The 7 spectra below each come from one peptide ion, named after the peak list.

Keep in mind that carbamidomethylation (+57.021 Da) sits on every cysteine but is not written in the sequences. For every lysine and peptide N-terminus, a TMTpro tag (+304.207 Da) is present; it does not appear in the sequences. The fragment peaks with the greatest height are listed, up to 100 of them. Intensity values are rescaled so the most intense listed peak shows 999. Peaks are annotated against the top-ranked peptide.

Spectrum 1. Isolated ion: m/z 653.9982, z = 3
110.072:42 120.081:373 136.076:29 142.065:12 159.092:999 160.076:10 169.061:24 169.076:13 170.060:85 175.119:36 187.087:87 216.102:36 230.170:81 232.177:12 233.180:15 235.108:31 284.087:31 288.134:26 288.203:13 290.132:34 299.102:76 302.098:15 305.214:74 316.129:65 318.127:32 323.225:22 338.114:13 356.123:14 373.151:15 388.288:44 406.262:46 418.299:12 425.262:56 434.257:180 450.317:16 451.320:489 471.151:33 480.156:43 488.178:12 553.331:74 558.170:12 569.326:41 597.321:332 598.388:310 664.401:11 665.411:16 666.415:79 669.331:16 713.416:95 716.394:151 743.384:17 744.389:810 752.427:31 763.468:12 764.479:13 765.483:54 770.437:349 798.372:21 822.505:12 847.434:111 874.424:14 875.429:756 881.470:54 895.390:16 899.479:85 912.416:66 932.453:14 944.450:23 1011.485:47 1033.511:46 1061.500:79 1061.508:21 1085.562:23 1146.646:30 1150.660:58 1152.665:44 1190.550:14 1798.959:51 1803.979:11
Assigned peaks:
* 451.320 = y1 +K
* 598.388 = y2 +F
* 713.416 = y3 +D
* 770.437 = y4 +G
* 899.479 = y5 +E
* 1085.562 = y6 +W
* 434.257 = b1 +E
* 597.321 = b2 +Y
* 744.389 = b3 +F
* 875.429 = b4 +M
* 1061.508 = b5 +W
* 1190.550 = b6 +E
* 752.427 = y4-H2O
* 881.470 = y5-H2O
* 406.262 = a1
* 569.326 = a2
* 716.394 = a3
* 847.434 = a4
* 1033.511 = a5
* 284.087 = int. EGD-H2O
* 288.134 = int. WE-CO
* 290.132 = int. MW-CO
* 302.098 = int. EGD
* 316.129 = int. WE
* 318.127 = int. MW
* 373.151 = int. WEG
* 488.178 = int. WEGD
* 120.081 = imm F
* 136.076 = imm Y
* 159.092 = imm W
* 305.214 = tag ion
Peptide matches: {"EYFMWEGDFK": 0.99}
Monoisotopic mass: 1958.9734 Da
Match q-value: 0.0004
Protein match: Elongation factor 1-gamma isoform X1 (EEF1G, A0A9F2R988)
Protein's organism: Python bivittatus
Measured neutral mass: 1958.973 Da
Residues whose order the peaks leave open: none

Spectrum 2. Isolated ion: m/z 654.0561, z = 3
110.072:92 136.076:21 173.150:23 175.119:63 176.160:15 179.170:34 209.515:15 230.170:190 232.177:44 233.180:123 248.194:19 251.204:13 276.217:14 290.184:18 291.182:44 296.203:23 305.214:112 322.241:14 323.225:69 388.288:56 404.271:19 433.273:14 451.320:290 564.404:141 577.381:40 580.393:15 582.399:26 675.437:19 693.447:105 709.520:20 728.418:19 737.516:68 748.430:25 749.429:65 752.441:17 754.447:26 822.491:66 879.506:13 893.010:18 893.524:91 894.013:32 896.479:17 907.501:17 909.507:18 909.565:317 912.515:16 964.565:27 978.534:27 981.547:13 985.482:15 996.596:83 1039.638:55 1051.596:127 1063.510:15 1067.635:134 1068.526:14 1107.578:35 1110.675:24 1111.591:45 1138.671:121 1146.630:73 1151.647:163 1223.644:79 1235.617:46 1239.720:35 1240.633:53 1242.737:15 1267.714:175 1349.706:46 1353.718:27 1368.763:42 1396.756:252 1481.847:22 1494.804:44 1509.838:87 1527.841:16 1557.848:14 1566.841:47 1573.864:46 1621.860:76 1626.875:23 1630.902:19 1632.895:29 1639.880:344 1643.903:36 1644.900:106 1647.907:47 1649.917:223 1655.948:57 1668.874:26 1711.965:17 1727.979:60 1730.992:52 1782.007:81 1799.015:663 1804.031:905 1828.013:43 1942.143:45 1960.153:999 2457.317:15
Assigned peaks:
* 451.320 = y1 +K
* 564.404 = y2 +L
* 693.447 = y3 +E
* 822.491 = y4 +E
* 893.524 = y5 +A
* 964.565 = y6 +A
* 1051.596 = y7 +S
* 1223.644 = y9 +GD
* 737.516 = b1 +K
* 909.565 = b3 +GD
* 996.596 = b4 +S
* 1067.635 = b5 +A
* 1138.671 = b6 +A
* 1267.714 = b7 +E
* 1396.756 = b8 +E
* 1509.838 = b9 +L
* 675.437 = y3-H2O
* 709.520 = a1
* 1039.638 = a5
* 1110.675 = a6
* 1239.720 = a7
* 1368.763 = a8
* 1481.847 = a9
* 1960.153 = parent
* 305.214 = tag ion
Peptide matches: {"KGDSAAEELK": 0.99}
Monoisotopic mass: 1959.1458 Da
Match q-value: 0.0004
Protein match: 60S ribosomal protein L13 (RPL13, A0A9F2R1H1)
Protein's organism: Python bivittatus
Measured neutral mass: 1959.146 Da
Residues whose order the peaks leave open: G2-D3

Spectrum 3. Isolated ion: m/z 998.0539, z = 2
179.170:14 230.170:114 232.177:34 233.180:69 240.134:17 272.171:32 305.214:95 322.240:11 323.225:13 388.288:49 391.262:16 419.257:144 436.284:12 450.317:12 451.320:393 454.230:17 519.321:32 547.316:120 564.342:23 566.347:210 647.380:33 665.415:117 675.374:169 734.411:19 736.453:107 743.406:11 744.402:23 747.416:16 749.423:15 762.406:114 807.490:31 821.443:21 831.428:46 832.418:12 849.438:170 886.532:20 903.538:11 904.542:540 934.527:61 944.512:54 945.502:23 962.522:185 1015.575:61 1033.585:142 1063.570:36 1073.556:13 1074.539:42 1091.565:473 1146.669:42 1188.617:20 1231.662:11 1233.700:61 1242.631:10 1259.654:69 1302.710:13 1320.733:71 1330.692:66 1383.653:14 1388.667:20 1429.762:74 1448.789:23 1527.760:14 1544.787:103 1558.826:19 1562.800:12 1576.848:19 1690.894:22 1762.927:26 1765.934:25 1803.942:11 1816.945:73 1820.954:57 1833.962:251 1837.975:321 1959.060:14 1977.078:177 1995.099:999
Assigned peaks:
* 451.320 = y1 +K
* 566.347 = y2 +D
* 665.415 = y3 +V
* 736.453 = y4 +A
* 807.490 = y5 +A
* 904.542 = y6 +P
* 1033.585 = y7 +E
* 1146.669 = y8 +I
* 1233.700 = y9 +S
* 1320.733 = y10 +S
* 1448.789 = y11 +Q
* 1576.848 = y12 +Q
* 419.257 = b1 +N
* 547.316 = b2 +Q
* 675.374 = b3 +Q
* 762.406 = b4 +S
* 849.438 = b5 +S
* 962.522 = b6 +I
* 1091.565 = b7 +E
* 1188.617 = b8 +P
* 1259.654 = b9 +A
* 1330.692 = b10 +A
* 1429.762 = b11 +V
* 1544.787 = b12 +D
* 886.532 = y6-H2O
* 1015.575 = y7-H2O
* 1558.826 = y12-H2O
* 744.402 = b4-H2O
* 831.428 = b5-H2O
* 832.418 = b5-NH3
* 944.512 = b6-H2O
* 945.502 = b6-NH3
* 1073.556 = b7-H2O
* 1074.539 = b7-NH3
* 1242.631 = b9-NH3
* 1527.760 = b12-NH3
* 391.262 = a1
* 519.321 = a2
* 647.380 = a3
* 734.411 = a4
* 821.443 = a5
* 934.527 = a6
* 1063.570 = a7
* 1231.662 = a9
* 1995.099 = parent
* 240.134 = int. PAA
* 454.230 = int. PAAVD
* 305.214 = tag ion
Peptide matches: {"NQQSSIEPAAVDK": 0.99}
Monoisotopic mass: 1994.0930 Da
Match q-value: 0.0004
Protein match: Protein ADP-ribosylarginine hydrolase-like protein 1 isoform X1 (ADPRHL1, A0A9F5MPV3)
Protein's organism: Python bivittatus
Measured neutral mass: 1994.093 Da
Residues whose order the peaks leave open: none

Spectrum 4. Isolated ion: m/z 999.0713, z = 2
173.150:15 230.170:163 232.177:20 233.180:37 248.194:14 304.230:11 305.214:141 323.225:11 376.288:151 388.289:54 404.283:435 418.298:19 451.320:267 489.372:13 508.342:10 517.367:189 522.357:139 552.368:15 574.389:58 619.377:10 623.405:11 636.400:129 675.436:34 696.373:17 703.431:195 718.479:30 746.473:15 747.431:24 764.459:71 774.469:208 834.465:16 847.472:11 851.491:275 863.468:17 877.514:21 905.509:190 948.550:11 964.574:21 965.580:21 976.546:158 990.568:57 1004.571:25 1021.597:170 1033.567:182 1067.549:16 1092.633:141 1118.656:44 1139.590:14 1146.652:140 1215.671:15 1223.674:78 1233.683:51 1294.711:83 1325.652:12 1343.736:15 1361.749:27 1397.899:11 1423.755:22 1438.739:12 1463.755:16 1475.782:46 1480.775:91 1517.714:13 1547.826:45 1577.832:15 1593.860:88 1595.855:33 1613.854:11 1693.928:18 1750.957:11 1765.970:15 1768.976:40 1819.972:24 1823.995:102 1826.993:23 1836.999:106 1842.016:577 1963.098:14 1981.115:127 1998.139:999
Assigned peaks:
* 451.320 = y1 +K
* 522.357 = y2 +A
* 636.400 = y3 +N
* 764.459 = y4 +Q
* 851.491 = y5 +S
* 964.574 = y6 +I
* 1021.597 = y7 +G
* 1092.633 = y8 +A
* 1223.674 = y9 +M
* 1294.711 = y10 +A
* 1423.755 = y11 +E
* 1480.775 = y12 +G
* 1593.860 = y13 +L
* 404.283 = b1 +V
* 517.367 = b2 +L
* 574.389 = b3 +G
* 703.431 = b4 +E
* 774.469 = b5 +A
* 905.509 = b6 +M
* 976.546 = b7 +A
* 1033.567 = b8 +G
* 1146.652 = b9 +I
* 1233.683 = b10 +S
* 1361.749 = b11 +Q
* 1475.782 = b12 +N
* 619.377 = y3-NH3
* 747.431 = y4-NH3
* 834.465 = y5-NH3
* 1004.571 = y7-NH3
* 1463.755 = y12-NH3
* 1215.671 = b10-H2O
* 1343.736 = b11-H2O
* 376.288 = a1
* 489.372 = a2
* 675.436 = a4
* 746.473 = a5
* 877.514 = a6
* 948.550 = a7
* 1118.656 = a9
* 305.214 = tag ion
* 965.580 = y6 iso1
Peptide matches: {"VLGEAMAGISQNAK": 0.99}
Monoisotopic mass: 1996.1272 Da
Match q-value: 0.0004
Measured neutral mass: 1996.128 Da
Residues whose order the peaks leave open: none

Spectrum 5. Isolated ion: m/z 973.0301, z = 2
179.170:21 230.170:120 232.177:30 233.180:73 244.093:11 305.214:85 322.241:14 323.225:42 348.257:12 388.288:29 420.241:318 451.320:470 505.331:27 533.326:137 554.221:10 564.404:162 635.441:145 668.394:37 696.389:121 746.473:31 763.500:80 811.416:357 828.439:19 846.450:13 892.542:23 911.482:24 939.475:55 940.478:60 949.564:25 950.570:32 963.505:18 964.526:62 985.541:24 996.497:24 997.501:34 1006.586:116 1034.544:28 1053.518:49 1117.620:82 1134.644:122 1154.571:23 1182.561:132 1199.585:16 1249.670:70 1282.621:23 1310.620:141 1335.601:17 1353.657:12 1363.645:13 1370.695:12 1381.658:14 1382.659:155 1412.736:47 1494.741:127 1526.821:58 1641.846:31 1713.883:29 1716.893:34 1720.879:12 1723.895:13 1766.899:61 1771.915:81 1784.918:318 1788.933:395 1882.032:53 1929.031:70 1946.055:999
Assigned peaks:
* 451.320 = y1 +K
* 564.404 = y2 +I
* 635.441 = y3 +A
* 763.500 = y4 +Q
* 892.542 = y5 +E
* 949.564 = y6 +G
* 1006.586 = y7 +G
* 1134.644 = y8 +Q
* 1249.670 = y9 +D
* 1412.736 = y10 +Y
* 420.241 = b1 +D
* 533.326 = b2 +L
* 696.389 = b3 +Y
* 811.416 = b4 +D
* 939.475 = b5 +Q
* 996.497 = b6 +G
* 1053.518 = b7 +G
* 1182.561 = b8 +E
* 1310.620 = b9 +Q
* 1381.658 = b10 +A
* 1494.741 = b11 +I
* 746.473 = y4-NH3
* 1117.620 = y8-NH3
* 1363.645 = b10-H2O
* 505.331 = a2
* 668.394 = a3
* 911.482 = a5
* 1154.571 = a8
* 1282.621 = a9
* 1353.657 = a10
* 964.526 = parent-NH3 2+
* 244.093 = int. DQ
* 305.214 = tag ion
* 940.478 = b5 iso1
Peptide matches: {"DLYDQGGEQAIK": 0.99}
Monoisotopic mass: 1944.0450 Da
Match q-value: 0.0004
Protein match: DnaJ homolog subfamily A member 4 (DNAJA4, A0A9F2RAY5)
Protein's organism: Python bivittatus
Measured neutral mass: 1944.046 Da
Residues whose order the peaks leave open: none

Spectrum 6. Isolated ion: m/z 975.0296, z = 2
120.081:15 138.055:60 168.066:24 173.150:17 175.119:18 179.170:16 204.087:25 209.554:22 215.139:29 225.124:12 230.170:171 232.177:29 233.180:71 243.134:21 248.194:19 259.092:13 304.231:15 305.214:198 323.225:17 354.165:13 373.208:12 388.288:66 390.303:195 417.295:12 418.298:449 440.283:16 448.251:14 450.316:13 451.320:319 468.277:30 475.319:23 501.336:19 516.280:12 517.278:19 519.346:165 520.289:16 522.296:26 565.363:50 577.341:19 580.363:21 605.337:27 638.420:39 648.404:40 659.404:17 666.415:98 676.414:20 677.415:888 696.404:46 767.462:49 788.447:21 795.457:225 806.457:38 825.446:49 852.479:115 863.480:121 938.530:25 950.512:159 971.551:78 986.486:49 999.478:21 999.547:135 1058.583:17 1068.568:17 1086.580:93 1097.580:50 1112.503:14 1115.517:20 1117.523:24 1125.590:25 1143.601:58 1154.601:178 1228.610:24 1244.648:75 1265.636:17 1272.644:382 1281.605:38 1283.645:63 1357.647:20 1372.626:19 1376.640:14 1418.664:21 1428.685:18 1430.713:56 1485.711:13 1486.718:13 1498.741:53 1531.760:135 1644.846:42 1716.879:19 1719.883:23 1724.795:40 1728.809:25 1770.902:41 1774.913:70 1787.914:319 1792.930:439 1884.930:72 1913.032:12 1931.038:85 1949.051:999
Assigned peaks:
* 451.320 = y1 +K
* 580.363 = y2 +E
* 677.415 = y3 +P
* 806.457 = y4 +E
* 863.480 = y5 +G
* 950.512 = y6 +S
* 1097.580 = y7 +F
* 1154.601 = y8 +G
* 1283.645 = y9 +E
* 1430.713 = y10 +F
* 1531.760 = y11 +T
* 418.298 = b1 +I
* 519.346 = b2 +T
* 666.415 = b3 +F
* 795.457 = b4 +E
* 852.479 = b5 +G
* 999.547 = b6 +F
* 1086.580 = b7 +S
* 1143.601 = b8 +G
* 1272.644 = b9 +E
* 1498.741 = b11 +PE
* 659.404 = y3-H2O
* 788.447 = y4-H2O
* 1265.636 = y9-H2O
* 501.336 = b2-H2O
* 648.404 = b3-H2O
* 1068.568 = b7-H2O
* 1125.590 = b8-H2O
* 390.303 = a1
* 638.420 = a3
* 767.462 = a4
* 971.551 = a6
* 1058.583 = a7
* 1244.648 = a9
* 1949.051 = parent
* 120.081 = imm F
* 305.214 = tag ion
Peptide matches: {"ITFEGFSGEPEK": 0.99}
Monoisotopic mass: 1948.0439 Da
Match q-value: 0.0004
Protein match: Aminoacyl tRNA synthase complex-interacting multifunctional protein 1 isoform X1 (AIMP1, A0A9F2WAR0)
Protein's organism: Python bivittatus
Measured neutral mass: 1948.045 Da
Residues whose order the peaks leave open: none

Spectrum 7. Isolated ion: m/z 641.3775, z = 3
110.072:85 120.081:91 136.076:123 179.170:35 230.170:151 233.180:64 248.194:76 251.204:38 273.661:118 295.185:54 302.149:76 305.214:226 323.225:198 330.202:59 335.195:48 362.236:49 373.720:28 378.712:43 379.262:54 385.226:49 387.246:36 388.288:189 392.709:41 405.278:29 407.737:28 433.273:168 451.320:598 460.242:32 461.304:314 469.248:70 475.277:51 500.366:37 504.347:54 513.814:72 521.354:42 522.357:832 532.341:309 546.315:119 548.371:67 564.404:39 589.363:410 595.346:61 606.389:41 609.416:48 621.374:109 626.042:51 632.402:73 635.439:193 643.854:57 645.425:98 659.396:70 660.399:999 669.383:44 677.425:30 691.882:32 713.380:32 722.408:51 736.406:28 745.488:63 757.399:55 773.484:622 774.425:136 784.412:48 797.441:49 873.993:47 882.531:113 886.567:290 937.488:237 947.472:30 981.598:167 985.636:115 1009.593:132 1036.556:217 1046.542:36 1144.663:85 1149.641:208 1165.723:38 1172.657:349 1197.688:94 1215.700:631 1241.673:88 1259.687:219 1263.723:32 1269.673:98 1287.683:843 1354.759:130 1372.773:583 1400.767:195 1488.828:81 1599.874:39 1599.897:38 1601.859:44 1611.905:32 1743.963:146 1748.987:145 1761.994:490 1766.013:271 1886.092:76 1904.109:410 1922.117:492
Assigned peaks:
* 451.320 = y1 +K
* 522.357 = y2 +A
* 635.439 = y3 +L
* 1263.723 = y9
* 362.236 = b1 +G
* 546.315 = b3 +PS
* 659.396 = b4 +I
* 1287.683 = b10
* 1400.767 = b11 +L
* 736.406 = b12 2+ +A
* 504.347 = y2-H2O
* 1269.673 = b10-H2O
* 691.882 = b11-H2O 2+
* 1259.687 = a10
* 1372.773 = a11
* 1922.117 = parent
* 110.072 = imm H
* 305.214 = tag ion
Peptide matches: {"GPSIHEGPHALAK": 0.85}
Monoisotopic mass: 1921.1031 Da
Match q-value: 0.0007
Protein match: Ankyrin repeat and SAM domain-containing protein 3 isoform X2 (ANKS3, A0A9F5ID64)
Protein's organism: Python bivittatus
Measured neutral mass: 1921.111 Da
Residues whose order the peaks leave open: P2-S3, H5-A10

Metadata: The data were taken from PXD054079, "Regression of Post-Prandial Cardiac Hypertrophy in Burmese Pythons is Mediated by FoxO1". Taxon: Python bivittatus. Digested with trypsin. Data acquired on Q Exactive HF-X. Note that fragments of known charge are reported as if singly charged.